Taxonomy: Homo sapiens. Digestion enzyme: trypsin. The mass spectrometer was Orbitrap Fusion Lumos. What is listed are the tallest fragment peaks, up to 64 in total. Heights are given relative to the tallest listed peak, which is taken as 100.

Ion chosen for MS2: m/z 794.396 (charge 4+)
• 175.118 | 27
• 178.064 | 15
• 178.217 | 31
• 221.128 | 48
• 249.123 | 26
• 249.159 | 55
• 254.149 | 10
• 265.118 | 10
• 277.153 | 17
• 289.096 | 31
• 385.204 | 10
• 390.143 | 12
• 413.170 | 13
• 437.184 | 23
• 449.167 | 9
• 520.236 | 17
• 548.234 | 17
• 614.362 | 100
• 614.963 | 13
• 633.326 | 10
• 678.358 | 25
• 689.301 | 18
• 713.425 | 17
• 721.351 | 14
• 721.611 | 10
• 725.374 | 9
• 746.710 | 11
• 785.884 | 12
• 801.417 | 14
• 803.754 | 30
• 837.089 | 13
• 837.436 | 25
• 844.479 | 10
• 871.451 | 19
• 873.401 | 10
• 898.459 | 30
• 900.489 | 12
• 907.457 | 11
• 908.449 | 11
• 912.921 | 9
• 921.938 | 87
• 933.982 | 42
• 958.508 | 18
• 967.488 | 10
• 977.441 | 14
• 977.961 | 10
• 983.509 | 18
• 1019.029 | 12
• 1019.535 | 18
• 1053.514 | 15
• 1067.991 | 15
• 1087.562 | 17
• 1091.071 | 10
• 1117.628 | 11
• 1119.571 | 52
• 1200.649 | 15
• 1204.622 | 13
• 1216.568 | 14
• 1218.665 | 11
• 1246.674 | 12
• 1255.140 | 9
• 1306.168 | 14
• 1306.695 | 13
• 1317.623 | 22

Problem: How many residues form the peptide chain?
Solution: It contains 30 residues.

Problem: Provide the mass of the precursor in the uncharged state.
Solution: That works out to 3173.555 Da: (m/z − 1.00728) × 4.

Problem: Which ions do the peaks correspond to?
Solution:
ion	m/z
y5+	614.362
a2+	249.159
y22++	1119.571
y17++	933.982
int C[+57.0215]Q	289.096
y16++	898.459
y1+	175.118
b3+	437.184
y19++ isotope	1019.535
y18++	983.509
y8+	958.508
y6+	713.425
b2+	277.153
y9+	1087.562
y10+	1200.649
y14++	801.417
b9-NH3+	977.441
y24++	1204.622
y25+++	837.089
int C[+57.0215]QT	390.143
y19++	1019.029
y22+++	746.710
y21++	1091.071
y7+	844.479
y25++	1255.140

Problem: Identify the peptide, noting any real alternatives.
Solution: LYC[+57.0215]QTTGLGGSAVAGHASDKIENMVPVKDR - high
Another precursor seems to contribute: TFYEPGEEITYSC[+57.0215]KPGYVSR (3+), giving b2+ 249.123, y6+ 678.358, y9+ 1053.514, y10+ 1216.568, y11+ 1317.623